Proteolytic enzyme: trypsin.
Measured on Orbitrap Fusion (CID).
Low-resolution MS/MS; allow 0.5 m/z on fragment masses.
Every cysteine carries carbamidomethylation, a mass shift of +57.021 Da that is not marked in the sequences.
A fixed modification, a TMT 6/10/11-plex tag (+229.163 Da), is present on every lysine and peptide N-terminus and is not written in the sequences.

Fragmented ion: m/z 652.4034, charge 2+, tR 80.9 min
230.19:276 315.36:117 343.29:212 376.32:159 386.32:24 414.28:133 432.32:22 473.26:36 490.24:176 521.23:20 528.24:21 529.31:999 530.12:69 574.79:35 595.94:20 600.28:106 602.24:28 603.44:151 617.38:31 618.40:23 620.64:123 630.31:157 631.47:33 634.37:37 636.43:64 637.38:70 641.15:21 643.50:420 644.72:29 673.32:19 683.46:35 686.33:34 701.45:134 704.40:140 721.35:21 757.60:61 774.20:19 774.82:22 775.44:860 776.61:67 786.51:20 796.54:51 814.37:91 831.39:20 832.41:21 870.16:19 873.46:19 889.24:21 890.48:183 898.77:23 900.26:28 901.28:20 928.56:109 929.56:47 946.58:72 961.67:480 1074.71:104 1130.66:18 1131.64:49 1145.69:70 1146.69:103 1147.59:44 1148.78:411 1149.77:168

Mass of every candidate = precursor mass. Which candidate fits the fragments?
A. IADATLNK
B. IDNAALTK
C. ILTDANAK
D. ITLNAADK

Answer A: IADATLNK. b and y ions matched in the spectrum: 14 for A, 5 for B, 4 for C and 4 for D.

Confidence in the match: very high, 99%
Marked peaks:
b3: 529.31
y5: 775.44
y7: 961.67
precursor-H2O(2+): 643.50
b1: 343.29
y6: 890.48
y2: 490.24
y1: 376.32
y3: 603.44
y4: 704.40
b5: 701.45
b2: 414.28
a1: 315.36
b7: 928.56
b4: 600.28
b6: 814.37
b3+i: 530.12
y5+i: 776.61
b6-H2O: 796.54
b7+i: 929.56
y2-NH3: 473.26
b5-H2O: 683.46
a2: 386.32
a6: 786.51
y6-NH3: 873.46